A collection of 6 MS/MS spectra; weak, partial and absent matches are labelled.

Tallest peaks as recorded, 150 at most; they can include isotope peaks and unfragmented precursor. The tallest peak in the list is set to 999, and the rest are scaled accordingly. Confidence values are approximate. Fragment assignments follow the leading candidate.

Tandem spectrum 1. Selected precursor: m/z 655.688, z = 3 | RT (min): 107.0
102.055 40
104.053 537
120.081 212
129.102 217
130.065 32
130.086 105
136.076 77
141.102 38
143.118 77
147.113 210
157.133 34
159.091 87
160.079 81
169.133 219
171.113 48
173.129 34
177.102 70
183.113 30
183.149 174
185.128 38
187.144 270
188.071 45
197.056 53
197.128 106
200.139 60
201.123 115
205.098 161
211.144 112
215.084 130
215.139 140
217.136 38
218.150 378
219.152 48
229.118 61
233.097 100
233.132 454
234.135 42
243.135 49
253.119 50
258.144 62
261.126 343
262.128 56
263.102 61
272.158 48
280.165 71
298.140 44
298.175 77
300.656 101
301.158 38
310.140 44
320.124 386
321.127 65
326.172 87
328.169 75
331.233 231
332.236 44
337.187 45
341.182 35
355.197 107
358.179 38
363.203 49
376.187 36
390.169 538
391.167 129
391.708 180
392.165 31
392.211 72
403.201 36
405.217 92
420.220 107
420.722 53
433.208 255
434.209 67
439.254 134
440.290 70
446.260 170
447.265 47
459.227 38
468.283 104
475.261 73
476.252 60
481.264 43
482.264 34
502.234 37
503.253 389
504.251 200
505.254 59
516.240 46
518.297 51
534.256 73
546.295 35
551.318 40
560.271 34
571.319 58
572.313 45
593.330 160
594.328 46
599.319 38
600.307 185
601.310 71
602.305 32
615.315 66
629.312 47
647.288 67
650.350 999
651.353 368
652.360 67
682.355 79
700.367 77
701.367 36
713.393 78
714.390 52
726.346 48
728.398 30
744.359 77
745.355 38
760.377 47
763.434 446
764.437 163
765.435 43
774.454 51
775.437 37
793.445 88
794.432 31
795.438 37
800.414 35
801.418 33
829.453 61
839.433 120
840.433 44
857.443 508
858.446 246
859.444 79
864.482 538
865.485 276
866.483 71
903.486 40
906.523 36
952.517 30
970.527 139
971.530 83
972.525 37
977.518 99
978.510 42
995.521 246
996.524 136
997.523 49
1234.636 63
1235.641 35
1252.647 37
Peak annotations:
| m/z | ion |
|---|---|
| 147.11 | y1+ |
| 218.15 | y2+ |
| 331.23 | y3+ |
| 446.26 | y4+ |
| 593.33 | y5+ |
| 650.35 | y6+ |
| 763.43 | y7+ |
| 864.48 | y8+ |
| 995.52 | y9+ |
| 261.13 | b2+ |
| 390.17 | b3+ |
| 503.25 | b4+ |
| 600.31 | b5+ |
| 713.39 | b6+ |
| 800.41 | b7+ |
| 857.44 | b8+ |
| 970.53 | b9+ |
| 129.10 | y1-H2O+ |
| 130.09 | y1-NH3+ |
| 200.14 | y2-H2O+ |
| 201.12 | y2-NH3+ |
| 977.52 | y9-H2O+ |
| 546.30 | y10-NH3++ |
| 197.13 | b2-CH4SO+ |
| 326.17 | b3-CH4SO+ |
| 439.25 | b4-CH4SO+ |
| 793.45 | b8-CH4SO+ |
| 839.43 | b8-H2O+ |
| 906.52 | b9-CH4SO+ |
| 952.52 | b9-H2O+ |
| 233.13 | a2+ |
| 475.26 | a4+ |
| 572.31 | a5+ |
| 829.45 | a8+ |
| 143.12 | GL-CO internal |
| 157.13 | IA-CO internal |
| 171.11 | GL internal |
| 177.10 | GF-CO internal |
| 183.15 | LP-CO internal |
| 185.13 | IA internal |
| 187.14 | TI-CO internal |
| 205.10 | GF internal |
| 211.14 | LP internal |
| 215.08 | MT-H2O internal |
| 215.14 | TI internal |
| 229.12 | DI internal |
| 233.10 | MT internal |
| 243.14 | IE internal |
| 258.14 | LSG internal |
| 263.10 | FD internal |
| 272.16 | TIG internal |
| 280.17 | PLS-H2O internal |
| 298.18 | PLS internal |
| 320.12 | GFD internal |
| 355.20 | PLSG internal |
| 376.19 | FDI internal |
| 403.20 | GLMT internal |
| 433.21 | IGFD internal |
| 468.28 | PLSGL internal |
| 599.32 | PLSGLM internal |
| 102.06 | Imm-E |
| 104.05 | Imm-M |
| 120.08 | Imm-F |
| 219.15 | y2+ M+1 |
| 234.14 | a2+ M+1 |
| 262.13 | b2+ M+1 |
| 321.13 | GFD internal M+1 |
| 332.24 | y3+ M+1 |
| 434.21 | IGFD internal M+1 |
| 447.27 | y4+ M+1 |
| 504.25 | b4+ M+1 |
| 505.25 | b4+ M+2 |
| 594.33 | y5+ M+1 |
| 601.31 | b5+ M+1 |
| 651.35 | y6+ M+1 |
| 652.36 | y6+ M+2 |
| 764.44 | y7+ M+1 |
| 765.44 | y7+ M+2 |
| 801.42 | b7+ M+1 |
| 840.43 | b8-H2O+ M+1 |
| 858.45 | b8+ M+1 |
| 859.44 | b8+ M+2 |
| 865.49 | y8+ M+1 |
| 866.48 | y8+ M+2 |
| 971.53 | b9+ M+1 |
| 972.53 | b9+ M+2 |
| 996.52 | y9+ M+1 |
| 997.52 | y9+ M+2 |
Candidate peptides: {"M(ox)IELPLSGLMTIGFDIAK": "99%"}
Theoretical neutral mass: 1964.0363 Da | Neutral mass: 1964.042 Da | Stretches of unproven order: M1-I2

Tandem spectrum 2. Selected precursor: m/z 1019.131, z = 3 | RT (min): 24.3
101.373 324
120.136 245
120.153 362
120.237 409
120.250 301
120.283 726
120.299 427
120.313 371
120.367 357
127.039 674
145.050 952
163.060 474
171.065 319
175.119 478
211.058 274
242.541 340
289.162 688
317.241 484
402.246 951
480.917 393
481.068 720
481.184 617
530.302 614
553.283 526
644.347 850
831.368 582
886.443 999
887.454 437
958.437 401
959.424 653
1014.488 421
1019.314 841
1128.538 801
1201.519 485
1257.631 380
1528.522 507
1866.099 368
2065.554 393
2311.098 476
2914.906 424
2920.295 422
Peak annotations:
| m/z | ion |
|---|---|
| 175.12 | y1+ |
| 289.16 | y2+ |
| 402.25 | y3+ |
| 530.30 | y4+ |
| 644.35 | y5+ |
| 886.44 | y7+ |
| 1014.49 | y8+ |
| 1128.54 | y9+ |
| 553.28 | b5+ |
| 831.37 | b7+ |
| 959.42 | b8+ |
| 1201.52 | b10+ |
Candidate peptides: {"RPGQNYN(deam)QNQNQNQNQNQNQNQLNR": "90%"}
Theoretical neutral mass: 3054.3749 Da | Neutral mass: 3054.371 Da | Stretches of unproven order: R1-N5, Y6-N7, N9-Q10, N11-Q16, N19-Q20

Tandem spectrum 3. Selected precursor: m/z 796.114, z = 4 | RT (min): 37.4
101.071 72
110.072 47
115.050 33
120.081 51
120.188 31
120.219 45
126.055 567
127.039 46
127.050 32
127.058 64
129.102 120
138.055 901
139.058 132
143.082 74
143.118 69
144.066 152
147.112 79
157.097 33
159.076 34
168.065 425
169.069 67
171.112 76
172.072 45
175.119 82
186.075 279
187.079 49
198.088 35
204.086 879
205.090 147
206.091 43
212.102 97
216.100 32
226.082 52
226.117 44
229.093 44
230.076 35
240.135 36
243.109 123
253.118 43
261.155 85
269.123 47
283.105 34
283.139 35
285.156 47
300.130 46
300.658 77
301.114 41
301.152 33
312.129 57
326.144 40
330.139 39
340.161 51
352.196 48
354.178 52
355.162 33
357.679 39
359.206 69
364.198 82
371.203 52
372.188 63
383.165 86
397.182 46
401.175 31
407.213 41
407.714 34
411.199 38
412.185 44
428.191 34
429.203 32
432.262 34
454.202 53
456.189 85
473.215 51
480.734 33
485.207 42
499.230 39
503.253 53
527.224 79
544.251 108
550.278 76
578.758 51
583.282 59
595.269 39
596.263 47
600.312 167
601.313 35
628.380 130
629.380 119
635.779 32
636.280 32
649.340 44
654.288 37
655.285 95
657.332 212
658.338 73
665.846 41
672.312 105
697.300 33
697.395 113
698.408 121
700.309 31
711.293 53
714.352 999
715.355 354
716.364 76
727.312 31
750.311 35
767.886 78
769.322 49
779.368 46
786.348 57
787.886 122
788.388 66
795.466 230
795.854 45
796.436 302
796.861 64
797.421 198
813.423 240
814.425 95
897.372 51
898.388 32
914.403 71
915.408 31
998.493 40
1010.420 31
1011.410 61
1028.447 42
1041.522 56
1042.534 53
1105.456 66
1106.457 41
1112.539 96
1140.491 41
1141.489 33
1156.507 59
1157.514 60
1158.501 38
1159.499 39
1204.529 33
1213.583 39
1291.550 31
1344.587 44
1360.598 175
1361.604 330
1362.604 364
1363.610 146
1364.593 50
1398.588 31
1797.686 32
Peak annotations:
| m/z | ion |
|---|---|
| 147.11 | y1+ |
| 261.16 | y2+ |
| 503.25 | y4+ |
| 600.31 | y5+ |
| 300.66 | y5++ |
| 657.33 | y6+ |
| 714.35 | y7+ |
| 357.68 | y7++ |
| 813.42 | y8+ |
| 407.21 | y8++ |
| 998.49 | y11+ |
| 1112.54 | y13+ |
| 1213.58 | y14+ |
| 473.22 | b5+ |
| 544.25 | b6+ |
| 672.31 | b7+ |
| 786.35 | b8+ |
| 914.40 | b9+ |
| 1028.45 | b10+ |
| 1156.51 | b11+ |
| 1398.59 | b13+ |
| 129.10 | y1-H2O+ |
| 371.20 | y3-H2O+ |
| 372.19 | y3-NH3+ |
| 583.28 | y5-NH3+ |
| 456.19 | b5-NH3+ |
| 527.22 | b6-NH3+ |
| 654.29 | b7-H2O+ |
| 655.29 | b7-NH3+ |
| 769.32 | b8-NH3+ |
| 897.37 | b9-NH3+ |
| 1011.41 | b10-NH3+ |
| 172.07 | GGG internal |
| 212.10 | GGP internal |
| 229.09 | GGGG internal |
| 230.08 | N(deam)GG internal |
| 243.11 | GGGA internal |
| 269.12 | GPN internal |
| 283.14 | PNA internal |
| 285.16 | GGAV internal |
| 301.11 | QN(deam)G internal |
| 326.14 | GGPN internal |
| 340.16 | PNQ internal |
| 397.18 | GPNQ internal |
| 411.20 | PNAQ internal |
| 428.19 | NAQN internal |
| 454.20 | PNQN internal |
| 485.21 | QNQN internal |
| 101.07 | Imm-Q |
| 120.08 | Imm-F |
| 407.71 | y8++ M+1 |
| 601.31 | y5+ M+1 |
| 658.34 | y6+ M+1 |
| 715.36 | y7+ M+1 |
| 716.36 | y7+ M+2 |
| 814.43 | y8+ M+1 |
| 915.41 | b9+ M+1 |
| 1157.51 | b11+ M+1 |
Candidate peptides: {"FGGPNAQNQNQNQNQN(deam)GGVTGGGGAVGGPNQNK": "60%", "FGGPNAQNQNQNQN(deam)QNGGVTGGGGAVGGPNQNK": "10%", "FGGPNAQNQNQN(deam)QNQNGGVTGGGGAVGGPNQNK": "10%"}
Neutral mass: 3180.427 Da

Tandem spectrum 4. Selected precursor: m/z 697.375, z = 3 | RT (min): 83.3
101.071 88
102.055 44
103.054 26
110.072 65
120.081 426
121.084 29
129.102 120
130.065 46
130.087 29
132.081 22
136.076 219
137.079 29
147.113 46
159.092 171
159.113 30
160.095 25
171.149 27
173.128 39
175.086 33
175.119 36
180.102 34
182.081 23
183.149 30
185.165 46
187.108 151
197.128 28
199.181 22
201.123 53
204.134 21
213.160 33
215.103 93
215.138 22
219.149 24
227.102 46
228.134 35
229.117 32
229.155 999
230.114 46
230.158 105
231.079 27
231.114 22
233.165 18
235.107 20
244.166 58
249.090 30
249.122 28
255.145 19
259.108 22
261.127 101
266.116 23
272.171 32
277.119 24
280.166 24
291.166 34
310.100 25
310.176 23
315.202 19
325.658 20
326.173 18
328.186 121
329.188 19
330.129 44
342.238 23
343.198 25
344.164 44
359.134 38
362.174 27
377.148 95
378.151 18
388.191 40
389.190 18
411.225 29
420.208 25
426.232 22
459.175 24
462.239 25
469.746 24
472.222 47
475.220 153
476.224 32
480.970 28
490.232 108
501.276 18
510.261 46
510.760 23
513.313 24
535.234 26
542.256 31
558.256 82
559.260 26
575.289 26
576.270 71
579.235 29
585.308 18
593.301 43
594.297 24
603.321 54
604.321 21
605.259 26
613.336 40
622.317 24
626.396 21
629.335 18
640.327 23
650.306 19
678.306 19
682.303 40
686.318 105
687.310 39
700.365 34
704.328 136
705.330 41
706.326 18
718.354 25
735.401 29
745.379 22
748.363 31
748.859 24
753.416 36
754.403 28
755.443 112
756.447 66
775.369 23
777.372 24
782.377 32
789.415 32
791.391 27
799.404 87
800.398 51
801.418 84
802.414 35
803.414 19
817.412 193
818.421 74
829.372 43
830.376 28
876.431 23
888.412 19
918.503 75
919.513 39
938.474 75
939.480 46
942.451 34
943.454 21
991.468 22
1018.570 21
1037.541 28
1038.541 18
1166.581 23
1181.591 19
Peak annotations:
| m/z | ion |
|---|---|
| 147.11 | y1+ |
| 204.13 | y2+ |
| 291.17 | y3+ |
| 420.21 | y4+ |
| 535.23 | y5+ |
| 682.30 | y6+ |
| 829.37 | y7+ |
| 942.45 | y8+ |
| 513.31 | b5+ |
| 626.40 | b6+ |
| 755.44 | b7+ |
| 918.50 | b8+ |
| 129.10 | y1-H2O+ |
| 130.09 | y1-NH3+ |
| 187.11 | y2-NH3+ |
| 101.07 | Imm-Q |
| 102.06 | Imm-E |
| 120.08 | Imm-F |
| 136.08 | Imm-Y |
| 121.08 | Imm-F M+1 |
| 137.08 | Imm-Y M+1 |
| 756.45 | b7+ M+1 |
| 830.38 | y7+ M+1 |
| 919.51 | b8+ M+1 |
| 943.45 | y8+ M+1 |
Candidate peptides: {"RIVGSIEYVQLFFDESGK with an M+3 precursor": "90%"}
Theoretical neutral mass: 2086.0735 Da | Neutral mass: 2089.103 Da (M+3 peak) | Stretches of unproven order: R1-S5, V9-Q10

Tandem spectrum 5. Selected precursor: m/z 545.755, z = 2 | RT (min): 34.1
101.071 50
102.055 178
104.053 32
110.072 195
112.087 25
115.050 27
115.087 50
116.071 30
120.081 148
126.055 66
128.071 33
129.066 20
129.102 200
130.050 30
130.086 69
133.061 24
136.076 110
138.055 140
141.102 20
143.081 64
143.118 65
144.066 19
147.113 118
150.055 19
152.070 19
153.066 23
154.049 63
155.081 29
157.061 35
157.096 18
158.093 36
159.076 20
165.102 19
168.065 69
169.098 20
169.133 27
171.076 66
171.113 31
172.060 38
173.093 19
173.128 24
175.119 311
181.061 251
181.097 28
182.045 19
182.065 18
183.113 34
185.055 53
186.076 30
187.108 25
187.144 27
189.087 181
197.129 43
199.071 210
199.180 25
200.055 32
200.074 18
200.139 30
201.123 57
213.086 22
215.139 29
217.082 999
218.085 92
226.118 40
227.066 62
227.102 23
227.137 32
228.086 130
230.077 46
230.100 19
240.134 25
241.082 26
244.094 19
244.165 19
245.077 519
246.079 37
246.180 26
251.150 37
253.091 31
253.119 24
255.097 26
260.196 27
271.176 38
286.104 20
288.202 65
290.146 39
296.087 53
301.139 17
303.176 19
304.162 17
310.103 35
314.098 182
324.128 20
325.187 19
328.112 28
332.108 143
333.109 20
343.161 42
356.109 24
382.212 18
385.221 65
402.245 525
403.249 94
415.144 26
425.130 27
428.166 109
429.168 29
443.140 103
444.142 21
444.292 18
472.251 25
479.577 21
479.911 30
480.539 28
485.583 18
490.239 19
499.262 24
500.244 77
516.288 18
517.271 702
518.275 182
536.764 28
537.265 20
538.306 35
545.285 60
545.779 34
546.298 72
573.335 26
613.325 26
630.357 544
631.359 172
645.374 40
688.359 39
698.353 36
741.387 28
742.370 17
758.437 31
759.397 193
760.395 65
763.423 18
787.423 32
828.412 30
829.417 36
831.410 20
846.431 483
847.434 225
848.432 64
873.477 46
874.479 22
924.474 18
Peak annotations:
| m/z | ion |
|---|---|
| 175.12 | y1+ |
| 288.20 | y2+ |
| 402.25 | y3+ |
| 517.27 | y4+ |
| 630.36 | y5+ |
| 759.40 | y6+ |
| 846.43 | y7+ |
| 245.08 | b2+ |
| 332.11 | b3+ |
| 158.09 | y1-NH3+ |
| 271.18 | y2-NH3+ |
| 385.22 | y3-NH3+ |
| 499.26 | y4-H2O+ |
| 500.24 | y4-NH3+ |
| 613.33 | y5-NH3+ |
| 741.39 | y6-H2O+ |
| 742.37 | y6-NH3+ |
| 828.41 | y7-H2O+ |
| 227.07 | b2-H2O+ |
| 314.10 | b3-H2O+ |
| 443.14 | b4-H2O+ |
| 217.08 | a2+ |
| 230.08 | N(deam)N internal |
| 343.16 | IN(deam)N internal |
| 102.06 | Imm-E |
| 112.09 | Imm-R-NH3 |
| 218.09 | a2+ M+1 |
| 246.08 | b2+ M+1 |
| 333.11 | b3+ M+1 |
| 403.25 | y3+ M+1 |
| 444.14 | b4-H2O+ M+1 |
| 518.28 | y4+ M+1 |
| 631.36 | y5+ M+1 |
| 760.40 | y6+ M+1 |
| 847.43 | y7+ M+1 |
| 848.43 | y7+ M+2 |
Candidate peptides: {"DESEIN(deam)NIR": "99%"}
Theoretical neutral mass: 1089.4938 Da | Neutral mass: 1089.495 Da | Stretches of unproven order: D1-E2

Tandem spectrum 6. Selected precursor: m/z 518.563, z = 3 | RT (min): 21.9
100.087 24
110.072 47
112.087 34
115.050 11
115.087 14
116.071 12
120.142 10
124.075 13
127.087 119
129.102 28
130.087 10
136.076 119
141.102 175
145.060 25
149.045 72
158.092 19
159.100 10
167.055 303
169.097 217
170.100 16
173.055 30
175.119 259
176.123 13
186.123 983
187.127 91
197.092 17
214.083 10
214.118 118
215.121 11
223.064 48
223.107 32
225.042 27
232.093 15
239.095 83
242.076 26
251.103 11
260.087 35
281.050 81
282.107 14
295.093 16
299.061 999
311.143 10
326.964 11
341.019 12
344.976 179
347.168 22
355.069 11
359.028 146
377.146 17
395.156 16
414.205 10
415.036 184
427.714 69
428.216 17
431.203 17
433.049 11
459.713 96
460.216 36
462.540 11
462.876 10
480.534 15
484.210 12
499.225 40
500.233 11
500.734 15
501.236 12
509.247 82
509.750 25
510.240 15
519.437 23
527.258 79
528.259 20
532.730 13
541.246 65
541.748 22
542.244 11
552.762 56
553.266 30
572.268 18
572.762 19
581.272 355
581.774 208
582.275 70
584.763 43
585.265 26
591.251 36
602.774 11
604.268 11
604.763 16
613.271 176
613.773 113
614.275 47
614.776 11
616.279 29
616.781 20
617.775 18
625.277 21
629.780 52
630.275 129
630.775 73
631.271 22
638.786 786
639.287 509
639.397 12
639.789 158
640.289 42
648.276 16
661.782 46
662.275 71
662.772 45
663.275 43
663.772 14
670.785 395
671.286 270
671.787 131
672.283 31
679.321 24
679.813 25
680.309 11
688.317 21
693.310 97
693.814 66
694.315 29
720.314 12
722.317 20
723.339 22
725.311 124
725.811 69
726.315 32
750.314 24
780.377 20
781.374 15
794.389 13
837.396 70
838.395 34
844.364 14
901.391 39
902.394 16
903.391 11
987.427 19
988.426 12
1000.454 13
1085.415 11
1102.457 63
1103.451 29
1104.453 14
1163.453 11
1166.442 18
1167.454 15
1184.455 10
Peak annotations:
| m/z | ion |
|---|---|
| 175.12 | y1+ |
| 347.17 | y3+ |
| 591.25 | y5+ |
| 431.20 | y8++ |
| 459.71 | y9++ |
| 541.25 | y10++ |
| 584.76 | y11++ |
| 613.27 | y12++ |
| 670.79 | y13++ |
| 720.31 | y14++ |
| 214.12 | b2+ |
| 750.31 | b8+ |
| 604.27 | b12++ |
| 158.09 | y1-NH3+ |
| 239.10 | y4-NH3++ |
| 527.26 | y5-CH4SO+ |
| 844.36 | y8-NH3+ |
| 901.39 | y9-NH3+ |
| 427.71 | y9-CH4SO++ |
| 509.25 | y10-CH4SO++ |
| 532.73 | y10-NH3++ |
| 552.76 | y11-CH4SO++ |
| 581.27 | y12-CH4SO++ |
| 604.76 | y12-NH3++ |
| 638.79 | y13-CH4SO++ |
| 661.78 | y13-H2O++ |
| 662.28 | y13-NH3++ |
| 688.32 | y14-CH4SO++ |
| 197.09 | b2-NH3+ |
| 186.12 | a2+ |
| 242.08 | N(deam)GS-H2O internal |
| 260.09 | N(deam)GS internal |
| 112.09 | Imm-R-NH3 |
| 136.08 | Imm-Y |
| 176.12 | y1+ M+1 |
| 187.13 | a2+ M+1 |
| 215.12 | b2+ M+1 |
| 428.22 | y9-CH4SO++ M+1 |
| 460.22 | y9++ M+1 |
| 509.75 | y10-CH4SO++ M+1 |
| 528.26 | y5-CH4SO+ M+1 |
| 541.75 | y10++ M+1 |
| 553.27 | y11-CH4SO++ M+1 |
| 581.77 | y12-CH4SO++ M+1 |
| 582.28 | y12-CH4SO++ M+2 |
| 585.27 | y11++ M+1 |
| 613.77 | y12++ M+1 |
| 614.28 | y12++ M+2 |
| 614.78 | y12++ M+3 |
| 639.29 | y13-CH4SO++ M+1 |
| 639.79 | y13-CH4SO++ M+2 |
| 640.29 | y13-CH4SO++ M+3 |
| 662.77 | y13-NH3++ M+1 |
| 663.28 | y13-NH3++ M+2 |
| 663.77 | y13-NH3++ M+3 |
| 671.29 | y13++ M+1 |
| 671.79 | y13++ M+2 |
| 672.28 | y13++ M+3 |
| 902.39 | y9-NH3+ M+1 |
| 903.39 | y9-NH3+ M+2 |
Candidate peptides: {"NVN(deam)GSYGGGRPM(ox)GDR": "95%"}
Theoretical neutral mass: 1552.6689 Da | Neutral mass: 1552.667 Da | Stretches of unproven order: G9-R10, P11-M12, G13-D14

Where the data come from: Sample species: Drosophila melanogaster. The digest was prepared with trypsin. The instrument was Q Exactive, and the fragmentation method was HCD.